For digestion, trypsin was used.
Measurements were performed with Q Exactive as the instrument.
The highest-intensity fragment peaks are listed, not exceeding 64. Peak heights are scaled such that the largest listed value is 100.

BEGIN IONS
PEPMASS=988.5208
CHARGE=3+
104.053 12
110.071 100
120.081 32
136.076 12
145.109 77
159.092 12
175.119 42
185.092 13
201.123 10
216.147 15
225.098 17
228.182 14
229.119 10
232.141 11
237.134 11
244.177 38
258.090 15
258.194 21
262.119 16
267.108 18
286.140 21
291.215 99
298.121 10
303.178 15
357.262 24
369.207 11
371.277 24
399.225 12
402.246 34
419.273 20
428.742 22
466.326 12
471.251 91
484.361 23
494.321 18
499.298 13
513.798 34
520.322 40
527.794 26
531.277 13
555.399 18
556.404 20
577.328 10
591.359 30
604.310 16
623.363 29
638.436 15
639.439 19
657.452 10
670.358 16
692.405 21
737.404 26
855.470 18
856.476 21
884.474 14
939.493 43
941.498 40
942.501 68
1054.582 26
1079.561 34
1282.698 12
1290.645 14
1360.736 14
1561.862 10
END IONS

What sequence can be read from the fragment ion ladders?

The precursor m/z of 988.5208 at charge 3+ translates to a neutral mass of 2962.541 Da.

The y ladder begins at 19.018 (water plus a proton) and is read from the C-terminus:
y1 291.215: +272.197 = K(+144.10)
y2 419.273: +128.058 = Q
y3 520.322: +101.049 = T
y4 591.359: +71.037 = A
y5 692.405: +101.046 = T
y6 855.470: +163.065 = Y
y7 942.501: +87.031 = S
y8 1079.561: +137.060 = H
Subtracting the last y ion from MH+: 1883.99 = unidentified residues

b series | from N-terminus | start H+ (1.007):
b1 244.177: +243.170 = V with the terminal +144.10
b2 357.262: +113.085 = L/I
b3 494.321: +137.059 = H
b4 623.363: +129.042 = E
b5 737.404: +114.041 = N
b6 884.474: +147.070 = F
b7 941.498: +57.024 = G
b8 1054.582: +113.084 = L/I
b10 1282.698: +228.116 = possibly D + L/I, or E + V (order not shown)

Across the two ladders, b 1282.698 to the complement of y 1079.561: 602.30 = unidentified residues

The steps fix (itraq4)-VLHENFGL<228.116><602.30>HSYTATQK(itraq4), where a mass stands for residues that they leave open. I and L are not distinguished.

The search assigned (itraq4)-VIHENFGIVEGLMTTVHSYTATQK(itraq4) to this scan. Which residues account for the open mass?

228.116 Da is VE, whose residues add up to 228.111.
602.30 Da is GLMTTV, whose residues add up to 602.310.
Peptide mass: 2962.547 Da (calculated).

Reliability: 99%
Labelled peaks:
* 291.215 = y1
* 419.273 = y2
* 520.322 = y3
* 591.359 = y4
* 692.405 = y5
* 855.470 = y6
* 942.501 = y7
* 1079.561 = y8
* 244.177 = b1
* 357.262 = b2
* 494.321 = b3
* 623.363 = b4
* 737.404 = b5
* 369.207 = b5++
* 884.474 = b6
* 941.498 = b7
* 471.251 = b7++
* 1054.582 = b8
* 527.794 = b8++
* 577.328 = b9++
* 1282.698 = b10
* 670.358 = b11++
* 402.246 = y2-NH3
* 531.277 = y8-H2O++
* 303.178 = b4-H2O++
* 466.326 = a3
* 856.476 = a6
* 201.123 = internal TV
* 225.098 = internal HS
* 229.119 = internal VE
* 237.134 = internal VH
* 262.119 = internal NF
* 267.108 = internal HE
* 286.140 = internal VEG
* 399.225 = internal GIVE
* 104.053 = immonium M
* 110.071 = immonium H
* 120.081 = immonium F
* 136.076 = immonium Y
* 145.109 = whole tag